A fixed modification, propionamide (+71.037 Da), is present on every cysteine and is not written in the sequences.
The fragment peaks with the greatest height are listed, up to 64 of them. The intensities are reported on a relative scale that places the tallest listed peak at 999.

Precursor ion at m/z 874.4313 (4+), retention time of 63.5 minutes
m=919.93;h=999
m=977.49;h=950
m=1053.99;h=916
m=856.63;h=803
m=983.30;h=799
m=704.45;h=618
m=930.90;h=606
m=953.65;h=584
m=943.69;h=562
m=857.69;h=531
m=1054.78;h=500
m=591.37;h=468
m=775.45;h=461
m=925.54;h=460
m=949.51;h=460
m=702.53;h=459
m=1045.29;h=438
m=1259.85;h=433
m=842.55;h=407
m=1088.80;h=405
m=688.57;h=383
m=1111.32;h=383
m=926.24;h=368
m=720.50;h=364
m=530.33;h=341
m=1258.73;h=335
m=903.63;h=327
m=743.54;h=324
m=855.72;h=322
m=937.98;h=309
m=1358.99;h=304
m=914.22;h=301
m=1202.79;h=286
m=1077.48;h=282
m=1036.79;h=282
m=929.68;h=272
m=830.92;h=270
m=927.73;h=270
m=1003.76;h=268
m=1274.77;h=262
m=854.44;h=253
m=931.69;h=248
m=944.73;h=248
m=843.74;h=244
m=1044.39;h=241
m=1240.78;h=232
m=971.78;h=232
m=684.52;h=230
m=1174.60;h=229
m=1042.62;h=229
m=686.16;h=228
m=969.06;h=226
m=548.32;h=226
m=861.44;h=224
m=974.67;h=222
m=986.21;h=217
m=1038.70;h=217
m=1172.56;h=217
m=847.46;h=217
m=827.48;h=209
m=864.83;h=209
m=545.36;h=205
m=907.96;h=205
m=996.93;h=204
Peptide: SFITVTAPNGGETINSGSTATITWNAQAIDGNTGK, probability 99%
Intensity explained: 25%
Cleavages seen: 12 of 34
Residues whose order the peaks leave open: S1-V5, T6-A7, P8-E12, T13-I14, S16-I22, W24-N25, D30-K35
Interpreted peaks:
591.37 y6
704.45 y7
775.45 y8
903.63 y9
974.67 y10
1274.77 y12
688.57 y13 2+
996.93 y20 2+
1053.99 y21 2+
548.32 b5
720.50 b7
1174.60 b12
1111.32 b23 2+
530.33 b5-H2O
953.65 y19 2+ or b20 2+

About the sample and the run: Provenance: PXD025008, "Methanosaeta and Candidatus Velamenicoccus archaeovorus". Conditions of this sample: run type: fraction series; organism: Methanosaeta and Candidatus Velamenicoccus archaeovorus (enrichment culture); material: cells; medium: methanogenic medium with limonene as carbon source; extract: 10 000 S pellet (10kS cells); fraction: gel slice 02. Digestion: trypsin. Acquired on LTQ Orbitrap Velos with CID. Expect fragment mass errors of up to 0.5 m/z.